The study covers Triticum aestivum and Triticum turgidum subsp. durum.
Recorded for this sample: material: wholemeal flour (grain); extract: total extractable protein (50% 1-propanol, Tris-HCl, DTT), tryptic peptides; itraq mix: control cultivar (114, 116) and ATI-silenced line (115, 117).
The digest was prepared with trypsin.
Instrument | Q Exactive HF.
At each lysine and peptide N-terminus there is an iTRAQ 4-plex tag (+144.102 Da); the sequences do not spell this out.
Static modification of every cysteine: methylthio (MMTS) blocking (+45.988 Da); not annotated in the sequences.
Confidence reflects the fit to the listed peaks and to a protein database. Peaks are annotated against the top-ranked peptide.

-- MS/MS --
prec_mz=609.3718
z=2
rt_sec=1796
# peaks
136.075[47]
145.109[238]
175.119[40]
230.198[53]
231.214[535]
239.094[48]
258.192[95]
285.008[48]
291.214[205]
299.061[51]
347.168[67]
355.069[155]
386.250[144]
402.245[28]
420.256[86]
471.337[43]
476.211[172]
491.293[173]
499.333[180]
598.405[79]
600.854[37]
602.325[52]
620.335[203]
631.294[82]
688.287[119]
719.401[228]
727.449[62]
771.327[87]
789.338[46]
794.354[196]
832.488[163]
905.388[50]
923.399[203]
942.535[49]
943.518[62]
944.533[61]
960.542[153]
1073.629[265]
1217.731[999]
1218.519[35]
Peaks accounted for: 1217.73 = prec, 145.11 = intact tag, 719.40 = y5, 291.21 = y1, 620.34 = y4, 499.33 = b3, 491.29 = y3, 832.49 = y6, 960.54 = y7, 386.25 = b2, 258.19 = b1, 420.26 = y2, 598.41 = b4, 943.52 = y7-NH3, 727.45 = b5, 230.20 = a1, 602.33 = y4-H2O, 942.54 = y7-H2O, 471.34 = a3, 600.85 = prec-NH3++, 402.25 = y2-H2O
Best candidate: LQLVEAEK, 99%
Modified residues: only the fixed ones; Elemental formula: C49[13C]6H96N12[15N]2O16; Theoretical neutral mass: 1216.7271 Da; Mass error: +1.6 ppm; Bond coverage: 7 of 7; Stretches of unproven order: none